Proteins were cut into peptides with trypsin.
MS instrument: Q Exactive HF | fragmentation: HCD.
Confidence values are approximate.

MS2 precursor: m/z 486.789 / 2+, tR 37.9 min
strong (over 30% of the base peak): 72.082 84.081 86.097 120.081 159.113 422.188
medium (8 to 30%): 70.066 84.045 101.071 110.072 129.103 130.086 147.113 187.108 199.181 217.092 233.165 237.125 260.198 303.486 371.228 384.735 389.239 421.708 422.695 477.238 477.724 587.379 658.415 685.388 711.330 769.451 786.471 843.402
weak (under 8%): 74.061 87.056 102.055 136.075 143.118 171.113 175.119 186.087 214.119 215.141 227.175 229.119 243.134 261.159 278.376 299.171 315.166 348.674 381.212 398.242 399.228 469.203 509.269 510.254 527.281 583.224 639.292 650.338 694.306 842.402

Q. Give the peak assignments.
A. 147.113 [y1 +K] | 260.198 [y2 +L] | 389.239 [y3 +E] | 587.379 [y5 +VV] | 658.415 [y6 +A] | 786.471 [y7 +Q] | 187.108 [b2 +SV] | 315.166 [b3 +Q] | 129.103 [y1-H2O] | 130.086 [y1-NH3] | 371.228 [y3-H2O] | 769.451 [y7-NH3] | 384.735 [y7-H2O^2+] | 159.113 [a2] | 143.118 [internal-AV-CO] | 171.113 [internal-AV] | 215.141 [internal-EL-CO] | 229.119 [internal-VE] | 243.134 [internal-EL] | 299.171 [internal-VQA] | 398.242 [internal-VQAV] | 72.082 [imm(V)] | 84.045 [imm(E-H2O)] | 84.081 [imm(K-NH3)] | 86.097 [imm(L/I)] | 101.071 [imm(Q)] | 102.055 [imm(E)]

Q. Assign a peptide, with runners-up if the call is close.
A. SVQAVVELK
Confidence: firm

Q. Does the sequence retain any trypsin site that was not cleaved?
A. None.

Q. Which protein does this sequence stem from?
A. Protein purity of essence (poe, Q9VLT5), residues 3731 to 3739.